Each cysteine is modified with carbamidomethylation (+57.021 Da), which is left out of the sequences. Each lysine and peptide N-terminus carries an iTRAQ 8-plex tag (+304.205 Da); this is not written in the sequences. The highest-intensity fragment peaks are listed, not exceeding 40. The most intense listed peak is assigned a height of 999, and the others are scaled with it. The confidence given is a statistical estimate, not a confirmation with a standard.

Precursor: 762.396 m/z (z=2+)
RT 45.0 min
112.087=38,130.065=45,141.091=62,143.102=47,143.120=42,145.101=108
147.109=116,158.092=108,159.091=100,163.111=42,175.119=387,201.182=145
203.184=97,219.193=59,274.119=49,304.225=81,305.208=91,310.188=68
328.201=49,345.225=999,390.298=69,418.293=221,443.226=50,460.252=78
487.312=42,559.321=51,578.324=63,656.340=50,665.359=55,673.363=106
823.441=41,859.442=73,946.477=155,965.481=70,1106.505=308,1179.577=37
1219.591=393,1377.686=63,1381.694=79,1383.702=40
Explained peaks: 112.087 immonium R-NH3, 158.092 y1-NH3, 159.091 immonium W, 175.119 y1, 274.119 int SW, 328.201 y3-NH3, 345.225 y3, 390.298 a1, 418.293 b1, 443.226 y4-NH3, 460.252 y4, 559.321 y5, 578.324 b2, 656.340 y6-NH3, 665.359 b3, 673.363 y6, 859.442 y7, 946.477 y8, 965.481 b5, 1106.505 y9, 1179.577 b7
Top hit: ICSWNVDGLR
Conf.: very strong
Modifications: only the fixed ones
Cleavages seen: 8 of 9
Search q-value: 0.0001
Measured neutral mass: 1522.777 Da

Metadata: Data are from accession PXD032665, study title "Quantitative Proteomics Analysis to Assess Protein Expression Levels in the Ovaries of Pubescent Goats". The sample is from Capra hircus. Conditions of this sample: strain: Anhui white goat; material: ovary; itraq mix: prepubertal and pubertal ovaries. Peptides were produced with trypsin as the protease. The mass spectrometer used for acquisition was Q Exactive HF.